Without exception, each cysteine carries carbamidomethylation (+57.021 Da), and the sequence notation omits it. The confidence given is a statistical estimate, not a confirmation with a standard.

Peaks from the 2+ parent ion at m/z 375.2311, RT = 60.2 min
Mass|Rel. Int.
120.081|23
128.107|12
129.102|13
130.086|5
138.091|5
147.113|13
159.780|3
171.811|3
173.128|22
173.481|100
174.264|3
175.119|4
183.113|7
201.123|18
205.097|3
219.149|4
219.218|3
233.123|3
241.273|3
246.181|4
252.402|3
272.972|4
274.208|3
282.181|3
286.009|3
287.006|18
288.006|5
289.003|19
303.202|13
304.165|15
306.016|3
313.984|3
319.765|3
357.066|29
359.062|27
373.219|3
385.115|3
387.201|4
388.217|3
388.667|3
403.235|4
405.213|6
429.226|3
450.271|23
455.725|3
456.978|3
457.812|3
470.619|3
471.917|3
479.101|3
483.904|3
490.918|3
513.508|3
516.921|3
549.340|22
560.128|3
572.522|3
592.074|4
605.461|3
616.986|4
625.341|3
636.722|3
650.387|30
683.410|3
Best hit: VTVFGVK - 0.99
Mods: none
Intensity explained: 40%
Backbone bonds with an ion: 6 of 6
Protein: Lumazine-binding domain-containing protein (CHLRE_06g296600v5, A8IPC9)
Measured neutral mass: 748.448 Da
Order taken from the database: none
Labelled peaks: 120.08: immonium F; 129.10: y1-18; 130.09: y1-17; 147.11: y1; 173.13: a2; 183.11: b2-18; 201.12: b2; 246.18: y2; 282.18: b3-18; 303.20: y3; 304.17: int(VFG); 403.24: int(VFGV); 405.21: int(TVFG); 450.27: y4; 549.34: y5; 650.39: y6

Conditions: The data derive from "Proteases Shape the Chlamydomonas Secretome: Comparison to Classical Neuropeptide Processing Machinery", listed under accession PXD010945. In terms of species, the sample is from Chlamydomonas reinhardtii. Experimental condition: material: soluble secretome of mating gametes; extract: SDS-PAGE gel slice, tryptic digest. The protease here was trypsin. Spectra from Orbitrap Fusion, fragmentation method HCD.